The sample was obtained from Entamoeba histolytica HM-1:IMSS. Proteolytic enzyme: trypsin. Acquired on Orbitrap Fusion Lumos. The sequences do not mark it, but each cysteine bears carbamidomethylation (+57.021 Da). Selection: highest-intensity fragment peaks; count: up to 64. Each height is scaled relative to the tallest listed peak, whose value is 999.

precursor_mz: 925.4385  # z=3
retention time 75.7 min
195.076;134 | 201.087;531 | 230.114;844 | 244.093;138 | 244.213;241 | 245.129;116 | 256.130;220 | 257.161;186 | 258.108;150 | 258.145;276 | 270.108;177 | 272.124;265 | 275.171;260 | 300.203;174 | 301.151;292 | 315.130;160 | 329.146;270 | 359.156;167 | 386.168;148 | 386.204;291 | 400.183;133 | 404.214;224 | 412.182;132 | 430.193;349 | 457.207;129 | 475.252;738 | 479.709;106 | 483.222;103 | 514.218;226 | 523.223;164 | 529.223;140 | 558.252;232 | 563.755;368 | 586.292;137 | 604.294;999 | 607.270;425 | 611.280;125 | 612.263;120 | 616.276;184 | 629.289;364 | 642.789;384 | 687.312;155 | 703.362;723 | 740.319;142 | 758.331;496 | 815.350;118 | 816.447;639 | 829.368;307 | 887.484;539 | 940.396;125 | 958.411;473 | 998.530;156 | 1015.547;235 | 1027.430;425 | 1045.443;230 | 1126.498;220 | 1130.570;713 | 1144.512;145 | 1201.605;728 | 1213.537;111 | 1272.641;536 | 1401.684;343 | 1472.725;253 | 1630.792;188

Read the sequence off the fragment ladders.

Since the precursor at m/z 925.4385 has charge 3+, its neutral mass is 2773.294 Da.

The y-ion series, read from the C-terminus, with a start of 19.018 (water plus a proton):
y2 275.171: +256.153 = a gap that could be K + Q
y3 404.214: +129.043 = E
y4 475.252: +71.038 = A
y5 604.294: +129.042 = E
y6 703.362: +99.068 = V
y7 816.447: +113.085 = L/I
y8 887.484: +71.037 = A
y9 1015.547: +128.063 = Q
y10 1130.570: +115.023 = D
y11 1201.605: +71.035 = A
y12 1272.641: +71.036 = A
y13 1401.684: +129.043 = E
y14 1472.725: +71.041 = A
y16 1630.792: +158.067 = a gap that could be A + S, or G + T
From the final y ion to the full peptide (MH+): 1143.51 = an unread stretch

Stepping through the b ions from the N-terminus, beginning from a proton (1.007):
b2 230.114: +229.107 = a gap that could be Q + T
b3 301.151: +71.037 = A
b4 430.193: +129.042 = E
b5 558.252: +128.059 = Q
b6 629.289: +71.037 = A
b7 758.331: +129.042 = E
b8 829.368: +71.037 = A
b9 958.411: +129.043 = E
b10 1045.443: +87.032 = S
b11 1144.512: +99.069 = V

Reading, N- to C-terminus: {229.107}AEQAEAESV{158.067}AEAADQALVEAE{256.153} (unresolved stretches are given as masses). Mass does not tell L from I, so L stands for either.

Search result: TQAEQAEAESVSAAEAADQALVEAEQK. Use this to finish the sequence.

Gap 229.107 -> TQ (229.106)
Gap 158.067 -> SA (158.069)
Gap 256.153 -> QK (256.154)
Whole peptide: calculated 2773.289 Da, measured 2773.294.

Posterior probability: 99%
Assignments: int AE at 201.087, b2 at 230.114, int DQ at 244.093, y2-H2O at 257.161, int EQ at 258.108, y2-NH3 at 258.145, int AEA at 272.124, y2 at 275.171, b3 at 301.151, int ADQ at 315.130, int QAE at 329.146, int SAAE at 359.156, int AADQ at 386.168, y3-H2O at 386.204, int AEQA at 400.183, y3 at 404.214, b4-H2O at 412.182, b4 at 430.193, int QAEQ at 457.207, y4 at 475.252, b5 at 558.252, y5 at 604.294, b6-H2O at 611.280, b6-NH3 at 612.263, b6 at 629.289, y6 at 703.362, b7-H2O at 740.319, b7 at 758.331, y7 at 816.447, b8 at 829.368, y8 at 887.484, b9-H2O at 940.396, b9 at 958.411, y9 at 1015.547, b10-H2O at 1027.430, b10 at 1045.443, b11-H2O at 1126.498, y10 at 1130.570, b11 at 1144.512, y11 at 1201.605, b12-H2O at 1213.537, y12 at 1272.641, y13 at 1401.684, y14 at 1472.725, y16 at 1630.792